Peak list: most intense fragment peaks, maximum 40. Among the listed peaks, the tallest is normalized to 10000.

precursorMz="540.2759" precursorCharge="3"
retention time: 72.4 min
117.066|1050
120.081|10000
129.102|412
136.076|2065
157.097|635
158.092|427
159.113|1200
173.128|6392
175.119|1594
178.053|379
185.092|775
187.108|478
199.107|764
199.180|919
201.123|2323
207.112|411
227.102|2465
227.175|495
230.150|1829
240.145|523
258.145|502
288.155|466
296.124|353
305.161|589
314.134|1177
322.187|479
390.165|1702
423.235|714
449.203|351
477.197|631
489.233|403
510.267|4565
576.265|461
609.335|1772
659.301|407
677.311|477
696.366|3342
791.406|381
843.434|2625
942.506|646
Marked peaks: 175.12 [y1+], 322.19 [y2+], 423.24 [y3+], 510.27 [y4+], 609.34 [y5+], 696.37 [y6+], 843.43 [y7+], 942.51 [y8+], 201.12 [b2+], 288.16 [b3+], 677.31 [b6+], 158.09 [y1-NH3+], 305.16 [y2-NH3+], 659.30 [b6-H2O+], 173.13 [a2+], 157.10 [int. SP-CO], 159.11 [int. SV-CO], 185.09 [int. SP], 187.11 [int. SV], 199.11 [int. PE-CO], 227.10 [int. PE], 296.12 [int. SPE-H2O], 314.13 [int. SPE], 390.17 [int. PEY], 477.20 [int. SPEY], 489.23 [int. PEYV], 120.08 [immonium F], 136.08 [immonium Y]
First choice: SLSPEYVFSVSTFR (0.99)
Mods: none
Molecular formula: C75H111N17O23
Error: +1.2 ppm
Bond coverage: 10 of 13
Protein's organism: Homo sapiens
Peptide ends: one end was not made by the enzyme

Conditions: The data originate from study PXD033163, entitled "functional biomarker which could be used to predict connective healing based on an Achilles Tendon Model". This one is from Homo sapiens. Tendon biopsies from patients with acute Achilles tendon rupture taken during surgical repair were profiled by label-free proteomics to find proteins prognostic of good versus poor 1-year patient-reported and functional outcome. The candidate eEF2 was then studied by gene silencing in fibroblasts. The sample: material: Achilles tendon biopsy; clinical group: acute Achilles tendon rupture; method: C18 nanoLC, Q Exactive HF, data-dependent HCD. The digesting enzyme was trypsin. Peptides were fragmented with HCD.